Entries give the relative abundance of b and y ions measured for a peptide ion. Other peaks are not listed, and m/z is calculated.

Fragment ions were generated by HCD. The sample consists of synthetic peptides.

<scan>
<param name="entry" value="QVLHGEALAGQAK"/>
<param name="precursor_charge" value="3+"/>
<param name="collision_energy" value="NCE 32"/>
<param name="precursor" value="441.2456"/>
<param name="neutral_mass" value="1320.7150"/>
<peak_mz>147.113 218.150 228.134 237.637 294.179 332.674 346.208 368.193 403.230 474.267 478.277 491.259 535.299 547.801 587.351 597.336 658.388 664.341 735.378 787.431 844.452</peak_mz>
<ab>1300 2900 200 300 200 100 400 400 5400 9999 100 1500 100 200 1899 100 1200 300 600 300 1000</ab>
<ann>"y1+" "y2+" "b2+" "y5++" "y6++" "b6++" "y3+" "b7++" "y4+" "y5+" "b4+" "y10++" "b5+" "y11++" "y6+" "y12++" "y7+" "b6+" "b7+" "y8+" "y9+"</ann>
</scan>

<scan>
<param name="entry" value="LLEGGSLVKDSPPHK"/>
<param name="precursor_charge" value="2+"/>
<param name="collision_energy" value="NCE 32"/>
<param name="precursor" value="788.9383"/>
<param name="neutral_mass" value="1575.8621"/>
<peak_mz>147.113 227.175 284.172 356.218 381.224 478.277 554.311 557.293 565.309 582.822 611.333 670.377 675.854 680.336 715.886 732.396 808.431 907.500 1012.567 1020.584 1099.599 1107.616 1164.637 1196.652 1221.659 1350.701</peak_mz>
<ab>2927 6586 2195 975 4389 9267 488 975 9999 732 5366 732 8778 4145 1463 4877 6342 4877 3901 2439 2195 1708 1708 488 5854 6098</ab>
<ann>"y1+" "b2+" "y2+" "b3+" "y3+" "y4+" "y10++" "b6+" "y5+" "y11++" "y12++" "b7+" "y13++" "y6+" "b14++" "y14++" "y7+" "y8+" "b10+" "y9+" "b11+" "y10+" "y11+" "b12+" "y12+" "y13+"</ann>
</scan>

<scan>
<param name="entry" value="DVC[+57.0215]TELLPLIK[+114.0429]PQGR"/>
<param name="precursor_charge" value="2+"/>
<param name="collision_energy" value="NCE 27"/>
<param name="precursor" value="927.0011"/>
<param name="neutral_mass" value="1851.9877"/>
<peak_mz>375.133 457.252 511.809 605.224 699.390 718.308 812.474 831.392 1022.611 1135.695 1248.779 1377.821 1396.750 1478.869</peak_mz>
<ab>300 1500 200 1200 1000 1999 300 1400 9999 1700 1100 300 200 200</ab>
<ann>"b3+" "y4+" "y8++" "b5+" "y5+" "b6+" "y6+" "b7+" "y8+" "y9+" "y10+" "y11+" "b11+" "y12+"</ann>
</scan>